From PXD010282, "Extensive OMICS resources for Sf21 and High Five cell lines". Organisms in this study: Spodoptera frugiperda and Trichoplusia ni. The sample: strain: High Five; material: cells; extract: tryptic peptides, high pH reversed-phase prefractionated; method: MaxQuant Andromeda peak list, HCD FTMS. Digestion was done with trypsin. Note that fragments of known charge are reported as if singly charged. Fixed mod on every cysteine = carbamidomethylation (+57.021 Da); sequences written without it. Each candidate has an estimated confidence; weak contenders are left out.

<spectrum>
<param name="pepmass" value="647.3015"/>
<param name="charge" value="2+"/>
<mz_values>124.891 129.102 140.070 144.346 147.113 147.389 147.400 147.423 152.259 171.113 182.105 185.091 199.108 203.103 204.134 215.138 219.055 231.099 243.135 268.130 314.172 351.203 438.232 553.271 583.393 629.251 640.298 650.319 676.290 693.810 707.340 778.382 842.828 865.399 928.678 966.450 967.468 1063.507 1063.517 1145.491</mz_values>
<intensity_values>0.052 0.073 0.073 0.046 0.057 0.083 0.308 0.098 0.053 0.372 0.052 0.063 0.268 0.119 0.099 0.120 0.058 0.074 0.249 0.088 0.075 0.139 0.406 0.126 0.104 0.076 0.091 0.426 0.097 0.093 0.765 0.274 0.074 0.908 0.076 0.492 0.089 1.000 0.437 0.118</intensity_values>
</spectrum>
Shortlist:
1. ETPTSAGPN(deam)SFGK (98%)
PTMs: deamidation on N9
Chemical formula: C55H84N14O22
Monoisotopic mass: 1292.5885 Da
Precursor mass error: -0.0 ppm
Intensity explained: 68%
Bond coverage: 11 of 12
Precursor neutral mass: 1292.588 Da
Order taken from the database: E1-T2
Fragment annotation: y1 147.113, y2 204.134, y3 351.203, y4 438.232, y5 553.271, y6 650.319, y7 707.340, y8 778.382, y9 865.399, y10 966.450, y11 1063.507, b2 231.099, y1-H2O 129.102, a2 203.103, internal TP-CO 171.113, internal TP 199.108